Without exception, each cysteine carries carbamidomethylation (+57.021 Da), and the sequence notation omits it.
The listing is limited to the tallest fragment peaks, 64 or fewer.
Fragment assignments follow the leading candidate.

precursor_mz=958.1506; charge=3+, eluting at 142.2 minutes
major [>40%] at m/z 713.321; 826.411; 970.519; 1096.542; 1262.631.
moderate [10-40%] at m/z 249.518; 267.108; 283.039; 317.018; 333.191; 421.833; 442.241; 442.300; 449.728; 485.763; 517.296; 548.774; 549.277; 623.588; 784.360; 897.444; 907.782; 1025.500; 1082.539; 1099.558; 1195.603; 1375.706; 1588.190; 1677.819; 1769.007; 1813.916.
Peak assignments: y8 at 970.519, b7 at 826.411, b10 at 1096.542, y10 at 1262.631, b6 at 713.321, b8 at 897.444, y9 at 1099.558, y11 at 1375.706, b10(2+) iso1 at 549.277, b2 at 267.108, y8(2+) at 485.763, b10(2+) at 548.774, b9 at 1025.500, b11 at 1195.603, y9-NH3 at 1082.539, y14 at 1677.819, y4 at 517.296
Match: HELDAFLAQAVSSQLYEPDQLQELK
ID confidence: 99%
Calculated mass: 2871.4291 Da
Share of listed intensity explained: 72%
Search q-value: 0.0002
Protein: Family with sequence similarity 120 member C (FAM120C, A0A671VDP7)
Precursor neutral mass: 2871.430 Da
Residues the ladder does not order: H1-E2, L3-F6, S12-Q14, P18-L21, Q22-K25

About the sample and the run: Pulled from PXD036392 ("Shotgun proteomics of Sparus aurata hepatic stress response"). Organism(s): Sparus aurata. Peptides were produced with trypsin as the protease. Spectra were acquired on Q Exactive.